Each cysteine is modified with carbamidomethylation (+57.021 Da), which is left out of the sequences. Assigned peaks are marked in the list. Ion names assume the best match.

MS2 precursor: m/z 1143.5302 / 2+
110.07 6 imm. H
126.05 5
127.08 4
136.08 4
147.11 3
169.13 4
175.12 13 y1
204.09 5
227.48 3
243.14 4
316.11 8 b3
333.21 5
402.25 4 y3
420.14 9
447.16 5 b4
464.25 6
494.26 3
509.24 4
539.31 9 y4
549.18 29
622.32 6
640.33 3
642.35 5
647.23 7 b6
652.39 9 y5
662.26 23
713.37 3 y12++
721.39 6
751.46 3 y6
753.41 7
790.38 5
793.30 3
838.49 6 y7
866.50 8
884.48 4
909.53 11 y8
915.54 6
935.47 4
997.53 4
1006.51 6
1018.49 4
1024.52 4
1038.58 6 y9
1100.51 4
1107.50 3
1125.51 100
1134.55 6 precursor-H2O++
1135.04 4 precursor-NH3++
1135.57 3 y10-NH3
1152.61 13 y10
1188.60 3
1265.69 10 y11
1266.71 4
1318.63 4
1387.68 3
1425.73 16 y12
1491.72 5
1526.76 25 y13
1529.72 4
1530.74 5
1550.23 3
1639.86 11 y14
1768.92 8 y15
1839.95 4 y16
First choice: AEDMAELTCLNEASVLHNLR (confidence 0.90)
PTMs: only the fixed ones; Chemical formula: C94H156N28O34S2; Error: -14.1 ppm; Explained intensity: 37%; Backbone bonds with an ion: 16 of 19; Protein match: Myosin heavy chain 14 (MYH14, A0AAA9S4Q7); Taxon: Bos taurus; Order taken from the database: A1-D3, N18-L19

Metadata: The material is from Bos taurus. Recorded for this sample: strain: Holstein; material: rumen epithelium. Digest: trypsin. Spectra from Q Exactive HF, fragmentation method HCD.